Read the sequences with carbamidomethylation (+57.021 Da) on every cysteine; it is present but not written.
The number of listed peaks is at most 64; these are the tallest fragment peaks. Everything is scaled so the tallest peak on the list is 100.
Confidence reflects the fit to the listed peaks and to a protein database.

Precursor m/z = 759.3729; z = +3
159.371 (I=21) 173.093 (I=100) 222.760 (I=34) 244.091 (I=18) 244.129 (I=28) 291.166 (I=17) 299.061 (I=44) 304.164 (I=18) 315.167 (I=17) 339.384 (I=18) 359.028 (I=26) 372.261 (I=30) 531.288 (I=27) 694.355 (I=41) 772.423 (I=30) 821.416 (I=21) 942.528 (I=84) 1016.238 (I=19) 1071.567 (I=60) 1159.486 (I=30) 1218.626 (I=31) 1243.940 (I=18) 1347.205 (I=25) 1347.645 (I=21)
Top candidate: TAAAGDDIDDLFEGIVDDAPKK
Probability: 90%
Formula: C98H154N24O38; Monoisotopic mass: 2275.0856 Da; Mass error: +5.0 ppm; Explained intensity: 47%; Protein match: Maintenance of telomere capping protein 1 (BJF96_g9559, A0A2J8BQT1); Location: 8-29; Taxon: Verticillium dahliae; Precursor neutral mass: 2275.097 Da; Order not fixed by the main ion series: T1-A2, G5-F12, G14-I15, V16-A19, P20-K22
Fragment annotation: 173.093 (b2); 244.091 (internal AGD); 244.129 (b3); 315.167 (b4); 372.261 (y3); 772.423 (y7); 942.528 (y9); 1071.567 (y10)

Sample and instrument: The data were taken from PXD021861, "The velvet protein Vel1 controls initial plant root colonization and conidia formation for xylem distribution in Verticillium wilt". The origin of the sample is Verticillium dahliae JR2. Conditions of this sample: strain: JR2; material: mycelium; medium: potato dextrose medium; time: 72 h growth; extract: GFP-Trap affinity pull-down. Digestion enzyme: trypsin. Note that the instrument was Q Exactive HF. Where isotope peaks gave a fragment's charge, it was converted to its singly charged m/z.